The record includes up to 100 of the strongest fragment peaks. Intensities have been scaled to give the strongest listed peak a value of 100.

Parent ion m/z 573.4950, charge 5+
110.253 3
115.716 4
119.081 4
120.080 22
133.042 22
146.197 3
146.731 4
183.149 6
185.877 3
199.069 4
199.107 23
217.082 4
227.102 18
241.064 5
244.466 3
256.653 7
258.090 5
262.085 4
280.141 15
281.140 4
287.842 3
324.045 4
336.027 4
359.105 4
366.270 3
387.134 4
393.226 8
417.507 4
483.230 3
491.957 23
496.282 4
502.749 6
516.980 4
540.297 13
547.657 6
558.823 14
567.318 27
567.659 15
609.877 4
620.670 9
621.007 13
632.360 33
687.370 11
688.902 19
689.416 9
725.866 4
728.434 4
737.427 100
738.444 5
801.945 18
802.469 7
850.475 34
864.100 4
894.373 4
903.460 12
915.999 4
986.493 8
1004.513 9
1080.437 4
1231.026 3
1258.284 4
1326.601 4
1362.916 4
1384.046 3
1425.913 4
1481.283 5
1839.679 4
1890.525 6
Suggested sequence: AAHIFFTDTC[Carbamidomethyl]PEPLFSELGRSRLAK 90%
Molecular formula: C129H199N35O37S
Calculated monoisotopic mass: 2862.4487 Da
Bonds covered: 11 of 24
Protein: Syntaxin-binding protein 2 (STXBP2, Q15833)
Position in protein: 101-125
Taxon: Homo sapiens
Observed mass: 2862.439 Da
Order not shown by the fragments: A1-H3, T7-T9, S16-K25
Peaks accounted for: {"737.427": "y13(2+)", "850.475": "y15(2+)", "632.360": "y11(2+)", "567.318": "y15(3+)", "491.957": "y13(3+)", "199.107": "internal PE-CO", "120.080": "F immonium", "133.042": "C(cam) immonium", "688.902": "y12(2+)", "227.102": "internal PE", "801.945": "y14(2+)", "280.141": "b3", "558.823": "y10(2+)", "540.297": "b5", "621.007": "y16(3+) isotope", "687.370": "b6", "620.670": "y16(3+)", "393.226": "b4", "986.493": "b9-H2O", "502.749": "b9(2+)", "258.090": "internal C[Carbamidomethyl]P", "387.134": "internal C[Carbamidomethyl]PE", "217.082": "internal TD", "728.434": "y13-H2O(2+)", "262.085": "internal TC[Carbamidomethyl]", "199.069": "internal TD-H2O"}

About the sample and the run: Sample source (organism): Homo sapiens. Protein cleavage by trypsin. Precursor fragmentation: HCD.